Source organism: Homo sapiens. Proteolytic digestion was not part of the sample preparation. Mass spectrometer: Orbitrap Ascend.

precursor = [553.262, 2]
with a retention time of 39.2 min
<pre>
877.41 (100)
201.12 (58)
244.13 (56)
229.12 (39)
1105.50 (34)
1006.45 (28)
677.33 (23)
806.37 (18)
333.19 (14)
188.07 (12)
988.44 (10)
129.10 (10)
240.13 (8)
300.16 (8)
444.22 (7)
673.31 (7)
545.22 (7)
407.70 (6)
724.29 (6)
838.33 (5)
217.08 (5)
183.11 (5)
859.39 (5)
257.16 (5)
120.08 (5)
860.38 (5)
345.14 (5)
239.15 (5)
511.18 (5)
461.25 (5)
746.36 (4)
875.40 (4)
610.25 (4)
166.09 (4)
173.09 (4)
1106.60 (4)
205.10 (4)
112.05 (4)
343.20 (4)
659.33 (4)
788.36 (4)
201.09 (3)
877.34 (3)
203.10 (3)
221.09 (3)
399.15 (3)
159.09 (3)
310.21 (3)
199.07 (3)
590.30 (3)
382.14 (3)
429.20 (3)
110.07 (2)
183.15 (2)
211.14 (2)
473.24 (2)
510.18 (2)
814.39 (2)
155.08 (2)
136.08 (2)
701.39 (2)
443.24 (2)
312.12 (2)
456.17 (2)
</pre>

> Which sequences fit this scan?
VEAESEQKW
Estimated confidence: 99%

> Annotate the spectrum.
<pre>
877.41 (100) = y7
201.12 (58) = a2
244.13 (56) = n/a
229.12 (39) = b2
1105.50 (34) = n/a
1006.45 (28) = y8
677.33 (23) = y5
806.37 (18) = y6
333.19 (14) = y2
188.07 (12) = n/a
988.44 (10) = y8-H2O
129.10 (10) = n/a
240.13 (8) = n/a
300.16 (8) = b3
444.22 (7) = y3-NH3
673.31 (7) = n/a
545.22 (7) = n/a
407.70 (6) = n/a
724.29 (6) = n/a
838.33 (5) = n/a
217.08 (5) = internal ES
183.11 (5) = n/a
859.39 (5) = y7-H2O
257.16 (5) = internal QK
120.08 (5) = n/a
860.38 (5) = y7-NH3
345.14 (5) = internal SEQ
239.15 (5) = n/a
511.18 (5) = n/a
461.25 (5) = y3
746.36 (4) = n/a
875.40 (4) = n/a
610.25 (4) = n/a
166.09 (4) = n/a
173.09 (4) = internal EA-CO
1106.60 (4) = n/a
205.10 (4) = y1
112.05 (4) = n/a
343.20 (4) = n/a
659.33 (4) = n/a
788.36 (4) = y6-H2O
201.09 (3) = internal EA
877.34 (3) = n/a
203.10 (3) = n/a
221.09 (3) = n/a
399.15 (3) = n/a
159.09 (3) = immonium W
310.21 (3) = n/a
199.07 (3) = internal ES-H2O
590.30 (3) = y4
382.14 (3) = n/a
429.20 (3) = b4
110.07 (2) = n/a
183.15 (2) = n/a
211.14 (2) = n/a
473.24 (2) = internal SEQK
510.18 (2) = n/a
814.39 (2) = n/a
155.08 (2) = n/a
136.08 (2) = n/a
701.39 (2) = n/a
443.24 (2) = y3-H2O
312.12 (2) = n/a
456.17 (2) = n/a
</pre>
Probably mixed in: DEHEVNNTF [z=2] - y1 166.09, b3 382.14, b4 511.18, b5 610.25, b6 724.29, b7 838.33